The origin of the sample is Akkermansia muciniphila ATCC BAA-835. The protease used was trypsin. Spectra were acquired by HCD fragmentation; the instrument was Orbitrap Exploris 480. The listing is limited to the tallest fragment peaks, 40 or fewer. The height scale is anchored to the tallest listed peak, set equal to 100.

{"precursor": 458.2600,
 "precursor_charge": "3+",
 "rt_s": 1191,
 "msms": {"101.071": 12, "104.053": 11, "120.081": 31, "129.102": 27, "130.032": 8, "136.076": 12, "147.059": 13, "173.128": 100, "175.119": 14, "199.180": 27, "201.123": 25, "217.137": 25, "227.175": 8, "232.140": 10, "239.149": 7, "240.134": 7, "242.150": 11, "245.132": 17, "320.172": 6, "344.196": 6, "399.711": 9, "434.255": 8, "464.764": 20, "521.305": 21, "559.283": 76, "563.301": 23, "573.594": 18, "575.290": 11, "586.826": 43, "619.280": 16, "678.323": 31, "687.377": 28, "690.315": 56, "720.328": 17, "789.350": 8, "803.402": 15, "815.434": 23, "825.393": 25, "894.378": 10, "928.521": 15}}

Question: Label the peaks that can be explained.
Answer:
101.071	imm. Q
104.053	imm. M
173.128	a2
175.119	y1
199.180	internal LL-CO
201.123	b2
217.137	internal ML-CO
227.175	internal LL
232.140	y2
242.150	internal LQ
245.132	internal ML
344.196	y6++
399.711	y7-NH3++
464.764	y8++
521.305	y9++
559.283	y5
586.826	y10++
687.377	y6
815.434	y7
928.521	y8

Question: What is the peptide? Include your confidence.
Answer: TVMLLQKPTEGR
Estimated probability: 99%